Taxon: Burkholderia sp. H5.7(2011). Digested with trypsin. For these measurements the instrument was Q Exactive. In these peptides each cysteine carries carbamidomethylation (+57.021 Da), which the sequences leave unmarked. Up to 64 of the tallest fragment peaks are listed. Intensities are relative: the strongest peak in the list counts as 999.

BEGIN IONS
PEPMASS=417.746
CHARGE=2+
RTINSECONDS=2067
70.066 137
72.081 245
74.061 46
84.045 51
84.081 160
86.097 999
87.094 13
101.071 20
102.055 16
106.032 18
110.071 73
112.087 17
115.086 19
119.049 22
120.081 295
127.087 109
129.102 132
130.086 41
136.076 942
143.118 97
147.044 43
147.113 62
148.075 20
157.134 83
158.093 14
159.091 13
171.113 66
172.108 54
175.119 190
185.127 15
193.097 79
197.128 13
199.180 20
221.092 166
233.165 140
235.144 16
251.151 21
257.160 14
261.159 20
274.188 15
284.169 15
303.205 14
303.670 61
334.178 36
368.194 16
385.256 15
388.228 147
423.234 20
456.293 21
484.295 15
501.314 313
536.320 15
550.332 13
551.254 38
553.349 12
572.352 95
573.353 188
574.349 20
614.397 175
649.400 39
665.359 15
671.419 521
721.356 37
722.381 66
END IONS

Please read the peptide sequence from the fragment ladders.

The precursor's neutral mass is 833.477 Da, given m/z 417.746 and charge 2+.

y series, reading in from the C-terminus, initial value water plus a proton (19.018):
y1 175.119: +156.101 = R
y2 274.188: +99.069 = V
y3 388.228: +114.040 = N
y4 501.314: +113.086 = L/I
y5 614.397: +113.083 = L/I
y6 671.419: +57.022 = G
Gap between the last y ion and the whole peptide (MH+): 163.07 = Y

b fragments, read from the N-terminus, starting with one proton (1.007):
b2 221.092: +220.085 = a mass that would fit G + Y
b3 334.178: +113.086 = L/I

Record: peptide YGLLNVR, matched; mass 833.476 Da, calculated. The steps do not tell L from I, so the letters chosen there are not shown by the ladders.

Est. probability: 99%
Fragment ions:
- 72.081: V immonium
- 86.097: L/I immonium
- 112.087: R-NH3 immonium
- 136.076: Y immonium
- 143.118: GL-CO internal
- 158.093: y1-NH3
- 171.113: GL internal
- 175.119: y1
- 193.097: a2
- 221.092: b2
- 257.160: y2-NH3
- 274.188: y2
- 334.178: b3
- 388.228: y3
- 501.314: y4
- 614.397: y5
- 671.419: y6